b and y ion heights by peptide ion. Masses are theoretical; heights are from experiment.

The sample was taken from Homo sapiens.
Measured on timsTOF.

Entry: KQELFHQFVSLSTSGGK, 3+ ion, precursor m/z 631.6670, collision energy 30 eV
348.188 = 38 (y4)
392.211 = 83 (b6++)
449.235 = 40 (y5)
456.240 = 93 (b7++)
499.287 = 21 (b4)
529.775 = 69 (b8++)
536.267 = 100 (y6)
579.309 = 56 (b9++)
622.825 = 54 (b10++)
624.323 = 54 (y12++)
646.356 = 27 (b5)
649.352 = 40 (y7)
736.384 = 87 (y8)
783.415 = 27 (b6)
818.920 = 52 (y15++)
835.452 = 81 (y9)
873.944 = 46 (b16++)
882.949 = 63 (y16++)
982.520 = 43 (y10)

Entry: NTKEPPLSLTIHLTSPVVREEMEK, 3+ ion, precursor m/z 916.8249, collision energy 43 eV
344.193 = 30 (b3)
407.196 = 26 (y3)
434.232 = 16 (b8++)
473.235 = 100 (b4)
541.298 = 32 (b10++)
570.288 = 4 (b5)
666.370 = 4 (b12++)
773.435 = 16 (b14++)
816.951 = 4 (b15++)
821.382 = 12 (y6)
1041.567 = 38 (y18++)
1090.093 = 19 (y19++)
1116.572 = 10 (y9)
1138.620 = 83 (y20++)
1203.604 = 8 (y10)

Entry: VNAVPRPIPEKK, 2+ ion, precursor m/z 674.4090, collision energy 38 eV
285.156 = 100 (b3)
501.303 = 9 (y4)
637.378 = 88 (b6)
847.515 = 49 (b8)
964.594 = 57 (y8)
1073.610 = 40 (b10)
1134.699 = 57 (y10)

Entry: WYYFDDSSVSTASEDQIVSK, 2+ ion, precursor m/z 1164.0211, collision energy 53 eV
333.213 = 50 (y3)
350.150 = 65 (b2)
446.297 = 88 (y4)
513.213 = 87 (b3)
574.356 = 50 (y5)
660.282 = 22 (b4)
689.383 = 59 (y6)
775.309 = 96 (b5)
818.425 = 75 (y7)
890.336 = 39 (b6)
905.457 = 68 (y8)
976.495 = 78 (y9)
1064.400 = 45 (b8)
1077.542 = 100 (y10)
1163.468 = 48 (b9)
1164.574 = 61 (y11)
1263.643 = 18 (y12)
1350.675 = 53 (y13)
1351.548 = 11 (b11)
1509.617 = 11 (b13)

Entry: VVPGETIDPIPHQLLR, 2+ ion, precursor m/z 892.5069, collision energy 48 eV
288.203 = 52 (y2)
529.346 = 31 (y4)
666.405 = 18 (y5)
763.457 = 100 (y6)
811.420 = 41 (b8)
973.594 = 51 (y8)
1088.621 = 23 (y9)
1201.705 = 14 (y10)

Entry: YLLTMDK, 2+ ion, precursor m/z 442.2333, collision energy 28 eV
262.140 = 100 (y2)
277.155 = 64 (b2)
393.180 = 25 (y3)
494.228 = 67 (y4)
607.312 = 67 (y5)
720.396 = 15 (y6)
737.354 = 22 (b6)

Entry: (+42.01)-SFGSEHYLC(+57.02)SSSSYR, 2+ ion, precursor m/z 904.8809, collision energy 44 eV
334.140 = 47 (b3)
512.246 = 45 (y4)
599.278 = 64 (y5)
686.310 = 43 (y6)
687.273 = 100 (b6)
846.341 = 44 (y7)
850.337 = 43 (b7)
959.425 = 16 (y8)
963.421 = 57 (b8)
1122.488 = 53 (y9)
1259.547 = 81 (y10)
1384.547 = 50 (b12)

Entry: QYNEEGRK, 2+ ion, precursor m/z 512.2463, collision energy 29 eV
360.235 = 39 (y3)
406.172 = 95 (b3)
489.278 = 100 (y4)
618.321 = 56 (y5)
721.279 = 37 (b6)
732.363 = 89 (y6)
895.427 = 44 (y7)